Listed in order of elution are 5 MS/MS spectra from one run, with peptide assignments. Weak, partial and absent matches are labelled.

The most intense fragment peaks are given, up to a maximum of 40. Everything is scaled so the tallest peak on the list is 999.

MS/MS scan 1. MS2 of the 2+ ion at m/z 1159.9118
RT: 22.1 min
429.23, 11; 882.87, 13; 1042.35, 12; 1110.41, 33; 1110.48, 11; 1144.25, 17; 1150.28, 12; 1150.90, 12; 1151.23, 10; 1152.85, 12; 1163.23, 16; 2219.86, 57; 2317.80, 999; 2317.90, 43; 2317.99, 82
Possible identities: none found

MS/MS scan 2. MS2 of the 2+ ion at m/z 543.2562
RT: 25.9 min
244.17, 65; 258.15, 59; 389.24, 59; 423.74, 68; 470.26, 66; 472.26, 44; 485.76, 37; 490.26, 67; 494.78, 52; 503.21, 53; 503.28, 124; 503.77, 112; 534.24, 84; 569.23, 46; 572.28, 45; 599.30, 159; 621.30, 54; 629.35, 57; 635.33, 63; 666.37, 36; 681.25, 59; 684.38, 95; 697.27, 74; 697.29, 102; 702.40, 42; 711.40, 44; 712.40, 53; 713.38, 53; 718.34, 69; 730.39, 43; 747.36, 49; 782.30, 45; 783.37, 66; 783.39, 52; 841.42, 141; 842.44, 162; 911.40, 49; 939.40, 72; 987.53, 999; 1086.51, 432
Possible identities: none found

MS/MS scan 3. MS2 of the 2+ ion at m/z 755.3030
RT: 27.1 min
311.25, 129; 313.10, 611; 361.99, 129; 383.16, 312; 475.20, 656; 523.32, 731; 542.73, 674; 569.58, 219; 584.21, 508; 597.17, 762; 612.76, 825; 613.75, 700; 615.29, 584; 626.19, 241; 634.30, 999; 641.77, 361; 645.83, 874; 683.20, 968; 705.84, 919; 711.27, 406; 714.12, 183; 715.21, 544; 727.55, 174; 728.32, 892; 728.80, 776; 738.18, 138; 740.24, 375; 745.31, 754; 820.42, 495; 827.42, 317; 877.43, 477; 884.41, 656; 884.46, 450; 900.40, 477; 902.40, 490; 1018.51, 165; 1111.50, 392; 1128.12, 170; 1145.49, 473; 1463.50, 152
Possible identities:
#1 VQSC(cam)S(ph)AYGC(cam)KNR (low, 40%)
#2 VQS(ph)C(cam)SAYGC(cam)KNR (very low, 5%)
#3 VQSC(cam)SAY(ph)GC(cam)KNR (very low, 5%)
#4 anything else (low, 50%)
The peaks do not settle the modification site.
Annotated peaks (best match):
311.25, 129 [?]; 313.10, 611 [?]; 361.99, 129 [?]; 383.16, 312 [?]; 475.20, 656 [b4]; 523.32, 731 [?]; 542.73, 674 [?]; 569.58, 219 [?]; 584.21, 508 [?]; 597.17, 762 [?]; 612.76, 825 [?]; 613.75, 700 [?]; 615.29, 584 [?]; 626.19, 241 [?]; 634.30, 999 [y5]; 641.77, 361 [?]; 645.83, 874 [?]; 683.20, 968 [?]; 705.84, 919 [?]; 711.27, 406 [?]; 714.12, 183 [?]; 715.21, 544 [?]; 727.55, 174 [?]; 728.32, 892 [?]; 728.80, 776 [?]; 738.18, 138 [?]; 740.24, 375 [?]; 745.31, 754 [?]; 820.42, 495 [?]; 827.42, 317 [?]; 877.43, 477 [?]; 884.41, 656 [?]; 884.46, 450 [?]; 900.40, 477 [?]; 902.40, 490 [?]; 1018.51, 165 [?]; 1111.50, 392 [?]; 1128.12, 170 [?]; 1145.49, 473 [?]; 1463.50, 152 [?]

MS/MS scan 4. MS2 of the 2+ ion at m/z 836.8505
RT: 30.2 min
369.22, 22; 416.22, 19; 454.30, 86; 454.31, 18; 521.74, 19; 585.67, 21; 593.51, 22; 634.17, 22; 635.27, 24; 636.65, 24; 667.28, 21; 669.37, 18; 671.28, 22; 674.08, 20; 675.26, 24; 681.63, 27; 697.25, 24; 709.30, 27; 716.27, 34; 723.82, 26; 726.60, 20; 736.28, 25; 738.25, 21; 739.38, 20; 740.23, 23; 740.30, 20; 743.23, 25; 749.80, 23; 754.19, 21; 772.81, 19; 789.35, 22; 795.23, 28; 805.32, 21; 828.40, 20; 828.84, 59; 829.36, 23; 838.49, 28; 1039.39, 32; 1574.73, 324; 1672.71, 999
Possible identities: no reliable match

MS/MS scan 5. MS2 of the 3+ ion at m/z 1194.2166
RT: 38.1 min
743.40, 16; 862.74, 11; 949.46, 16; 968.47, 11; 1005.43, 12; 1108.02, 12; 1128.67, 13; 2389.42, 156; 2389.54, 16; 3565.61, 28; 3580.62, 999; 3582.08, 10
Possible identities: unassigned

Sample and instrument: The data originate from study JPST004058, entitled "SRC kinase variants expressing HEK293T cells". Material from Homo sapiens was analysed. Experimental condition: strain: HEK293T; material: cell lysate; extract: TiO2 phosphopeptide enrichment. Proteins were proteolysed with trypsin.